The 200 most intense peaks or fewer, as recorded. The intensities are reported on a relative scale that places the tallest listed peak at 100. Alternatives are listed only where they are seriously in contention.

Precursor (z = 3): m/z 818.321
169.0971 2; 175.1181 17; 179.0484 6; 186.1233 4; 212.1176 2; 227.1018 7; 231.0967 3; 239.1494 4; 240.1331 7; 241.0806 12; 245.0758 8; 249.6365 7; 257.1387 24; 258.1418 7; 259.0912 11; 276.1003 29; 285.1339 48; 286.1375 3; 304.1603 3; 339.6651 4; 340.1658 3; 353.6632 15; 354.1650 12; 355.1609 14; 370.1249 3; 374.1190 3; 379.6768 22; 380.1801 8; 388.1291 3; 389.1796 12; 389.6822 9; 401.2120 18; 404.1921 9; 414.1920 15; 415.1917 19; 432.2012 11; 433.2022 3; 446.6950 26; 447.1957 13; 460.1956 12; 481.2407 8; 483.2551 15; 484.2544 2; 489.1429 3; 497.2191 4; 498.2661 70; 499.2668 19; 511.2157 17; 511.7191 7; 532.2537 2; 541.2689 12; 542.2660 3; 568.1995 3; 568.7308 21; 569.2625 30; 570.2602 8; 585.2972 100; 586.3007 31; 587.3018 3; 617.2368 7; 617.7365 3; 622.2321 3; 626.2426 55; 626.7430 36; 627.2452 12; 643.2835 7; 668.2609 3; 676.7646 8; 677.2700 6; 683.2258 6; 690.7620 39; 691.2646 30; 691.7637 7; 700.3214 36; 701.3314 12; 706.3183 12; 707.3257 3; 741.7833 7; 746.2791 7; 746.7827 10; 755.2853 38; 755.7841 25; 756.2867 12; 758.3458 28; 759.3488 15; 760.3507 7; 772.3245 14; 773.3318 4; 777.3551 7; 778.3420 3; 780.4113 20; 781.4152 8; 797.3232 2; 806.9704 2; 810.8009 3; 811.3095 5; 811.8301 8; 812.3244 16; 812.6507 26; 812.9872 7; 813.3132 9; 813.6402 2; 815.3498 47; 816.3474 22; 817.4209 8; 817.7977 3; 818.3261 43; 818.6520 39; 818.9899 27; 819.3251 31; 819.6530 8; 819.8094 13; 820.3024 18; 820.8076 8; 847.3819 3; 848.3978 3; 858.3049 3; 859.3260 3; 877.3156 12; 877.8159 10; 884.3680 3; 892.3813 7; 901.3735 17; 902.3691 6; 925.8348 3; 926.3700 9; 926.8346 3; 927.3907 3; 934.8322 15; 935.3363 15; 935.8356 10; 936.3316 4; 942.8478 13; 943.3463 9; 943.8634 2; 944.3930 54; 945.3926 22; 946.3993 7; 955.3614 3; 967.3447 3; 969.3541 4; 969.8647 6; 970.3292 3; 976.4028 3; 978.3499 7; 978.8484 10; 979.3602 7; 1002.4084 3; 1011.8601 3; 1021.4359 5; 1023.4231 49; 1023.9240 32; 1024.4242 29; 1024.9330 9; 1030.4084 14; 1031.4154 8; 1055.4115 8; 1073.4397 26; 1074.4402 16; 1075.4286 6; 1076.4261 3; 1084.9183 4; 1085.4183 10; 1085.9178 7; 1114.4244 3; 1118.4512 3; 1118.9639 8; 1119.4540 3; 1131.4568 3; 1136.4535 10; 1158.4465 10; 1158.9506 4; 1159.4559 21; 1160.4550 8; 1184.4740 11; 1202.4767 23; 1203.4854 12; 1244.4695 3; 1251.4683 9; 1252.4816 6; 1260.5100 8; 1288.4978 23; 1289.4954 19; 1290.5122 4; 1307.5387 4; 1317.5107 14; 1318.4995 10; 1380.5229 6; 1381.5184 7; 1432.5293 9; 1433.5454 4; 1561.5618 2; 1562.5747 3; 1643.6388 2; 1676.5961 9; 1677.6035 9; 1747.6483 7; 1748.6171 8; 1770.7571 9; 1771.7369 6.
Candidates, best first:
#1 HFFHHADEDDEEEDDSPPER	high
Modified residues: none
Calculated mass: 2451.9476 Da
Explained intensity: 60%
Cleavages seen: 19 of 19
Source protein: Inositol hexakisphosphate and diphosphoinositol-pentakisphosphate kinase 2 (PPIP5K2, O43314)
Species: Homo sapiens
Residues whose order the peaks leave open: none
Identified fragments:
585.2972  y5
498.2661  y4
626.2426  b10^2+
944.3930  y8
285.1339  b2
815.3498  y7
818.3261  parent^3+
690.7620  b11^2+
755.2853  b12^2+
626.7430  b10^2+ M+1
700.3214  y6
586.3007  y5 M+1
569.2625  b4
691.2646  b11^2+ M+1
446.6950  b7^2+
1073.4397  y9
755.7841  b12^2+ M+1
257.1387  a2
1202.4767  y10
816.3474  y7 M+1
945.3926  y8 M+1
568.7308  b9^2+
499.2668  y4 M+1
401.2120  y3
511.2157  b8^2+
175.1181  y1
812.3244  parent-H2O^3+
1074.4402  y9 M+1
353.6632  b5^2+
934.8322  b15^2+
414.1920  b3-H2O
935.3363  b15^2+ M+1
1317.5107  y11
447.1957  b7^2+ M+1
942.8478  y16^2+
1203.4854  y10 M+1
241.0806  internal-EE-H2O
706.3183  b5
354.1650  b5^2+ M+1
877.3156  b14^2+
627.2452  b10^2+ M+2
756.2867  b12^2+ M+2
389.1796  b6^2+
541.2689  a4
259.0912  internal-EE
432.2012  b3
1184.4740  y10-H2O
1158.4465  y19^2+
978.8484  b16^2+ M+1
877.8159  b14^2+ M+1
935.8356  b15^2+ M+2
1136.4535  b9
746.7827  b12-H2O^2+ M+1
1676.5961  y14
389.6822  b6^2+ M+1
1432.5293  y12
1677.6035  y14 M+1
1251.4683  b10
943.3463  y16^2+ M+1
245.0758  internal-DE
481.2407  y4-NH3
978.3499  b16^2+
1747.6483  y15
746.2791  b12-H2O^2+
691.7637  b11^2+ M+2
617.2368  b10-H2O^2+
777.3551  b6
511.7191  b8^2+ M+1
892.3813  b7
1381.5184  b11 M+1
258.1418  a2 M+1
249.6365  y4^2+
227.1018  internal-PE
946.3993  y8 M+2
1252.4816  b10 M+1
1380.5229  b11
1158.9506  y19^2+ M+1
936.3316  b15^2+ M+3
1084.9183  y18^2+
304.1603  y2
617.7365  b10-H2O^2+ M+1
587.3018  y5 M+2
925.8348  b15-H2O^2+
231.0967  internal-EE-CO
433.2022  b3 M+1
810.8009  b13-H2O^2+
489.1429  internal-EDDE
374.1190  internal-DEE
707.3257  b5 M+1
286.1375  b2 M+1
1562.5747  y13 M+1
1561.5618  y13

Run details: The biological source of the sample is Homo sapiens. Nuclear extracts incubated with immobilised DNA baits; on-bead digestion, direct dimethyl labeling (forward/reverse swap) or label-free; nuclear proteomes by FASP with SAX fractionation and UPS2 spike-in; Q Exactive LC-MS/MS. Sample conditions: strain: K562; treatment: none (nuclear proteome); extract: nuclear extract, FASP digest; method: label-free, SAX fractionation; fraction: SAX pH 3. The digest was prepared with trypsin. Fragmented using HCD.